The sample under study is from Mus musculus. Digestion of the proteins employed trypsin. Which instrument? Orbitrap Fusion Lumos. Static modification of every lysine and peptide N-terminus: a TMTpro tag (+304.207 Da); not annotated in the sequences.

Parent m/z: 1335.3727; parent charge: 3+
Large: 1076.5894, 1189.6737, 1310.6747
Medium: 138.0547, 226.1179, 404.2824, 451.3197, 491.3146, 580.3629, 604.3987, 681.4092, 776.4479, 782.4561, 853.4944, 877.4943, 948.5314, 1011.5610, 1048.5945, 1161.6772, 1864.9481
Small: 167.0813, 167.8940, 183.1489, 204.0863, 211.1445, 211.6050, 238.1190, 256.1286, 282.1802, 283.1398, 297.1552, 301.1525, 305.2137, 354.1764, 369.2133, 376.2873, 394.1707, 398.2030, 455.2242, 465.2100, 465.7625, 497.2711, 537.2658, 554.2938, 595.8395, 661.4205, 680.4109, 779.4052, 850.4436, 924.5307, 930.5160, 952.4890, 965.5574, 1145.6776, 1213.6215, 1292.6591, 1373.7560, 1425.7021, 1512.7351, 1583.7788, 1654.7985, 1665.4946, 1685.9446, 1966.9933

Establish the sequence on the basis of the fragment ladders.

The neutral mass calculated from the precursor m/z 1335.3727 and charge 3+ is 4003.096 Da.

y series (read from the C-terminus; start 19.018, water plus a proton):
y1 451.3197: +432.3019 = K(+304.21)
y2 580.3629: +129.0432 = E
y3 681.4092: +101.0463 = T
y4 782.4561: +101.0469 = T
y5 853.4944: +71.0383 = A
y6 924.5307: +71.0363 = A
y7 1011.5610: +87.0303 = S
y9 1213.6215: +202.0605 = a gap that may be A + M, or C + V, or D + S (this step gives no order)
y10 1310.6747: +97.0532 = P
y11 1425.7021: +115.0274 = D
y12 1512.7351: +87.0330 = S
y13 1583.7788: +71.0437 = A
y14 1654.7985: +71.0197 = A
y16 1864.9481: +210.1496 = a gap that may be L/I + P (this step gives no order)
Beyond the last y ion, up to the whole peptide (MH+): 2139.16 = a gap, left open

Beginning at a proton (1.007), read the b ions from the N-terminus:
b1 404.2824: +403.2751 = V with the terminal +304.21
b2 491.3146: +87.0322 = S
b3 604.3987: +113.0841 = L/I
b4 661.4205: +57.0218 = G
b5 776.4479: +115.0274 = D
b6 877.4943: +101.0464 = T
b7 948.5314: +71.0371 = A
b8 1076.5894: +128.0580 = Q
b9 1189.6737: +113.0843 = L/I
b11 1373.7560: +184.0823 = a gap that may be P + S (this step gives no order)
b? 1685.9446: +312.1886 = a mass that would fit R + R

Between the cleavages of b 1685.9446 and y 1864.9481, by the precursor mass: 454.22 = a gap, left open

The steps fix VSLGDTAQL<gap 184.0823><gap 312.1886><gap 454.22><gap 210.1496>AASDP<gap 202.0605>SAATTEK, where a mass stands for residues that they leave open. Leu and Ile weigh the same, so both are written L.

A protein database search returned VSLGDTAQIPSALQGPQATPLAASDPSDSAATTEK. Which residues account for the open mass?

184.0823 = PS (calculated 184.085)
312.1886 = ALQ (calculated 312.180)
454.22 = GPQAT (calculated 454.218)
210.1496 = PL (calculated 210.137)
202.0605 = SD (calculated 202.059)
Its calculated mass is 4003.088 Da, and the precursor gives 4003.096.

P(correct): 99%
Matched peaks:
mz,ion
183.1489,internal-IP-28
211.1445,internal-IP
226.1179,internal-PQ
238.1190,internal-PSA-18
256.1286,internal-PSA
282.1802,internal-PLA
283.1398,internal-QGP
297.1552,internal-PQA
301.1525,internal-TAQ
305.2137,cleaved tag
354.1764,internal-GPQA
369.2133,internal-IPSA
376.2873,a1
398.2030,internal-PQAT
404.2824,b1
451.3197,y1
491.3146,b2
497.2711,internal-PSALQ
554.2938,internal-PSALQG
580.3629,y2
604.3987,b3
661.4205,b4
681.4092,y3
776.4479,b5
782.4561,y4
853.4944,y5
877.4943,b6
924.5307,y6
930.5160,b7-18
948.5314,b7
1011.5610,y7
1048.5945,a8
1076.5894,b8
1161.6772,a9
1189.6737,b9
1213.6215,y9
1292.6591,y10-18
1310.6747,y10
1373.7560,b11
1425.7021,y11
1512.7351,y12
1583.7788,y13
1654.7985,y14
1685.9446,b14
1864.9481,y16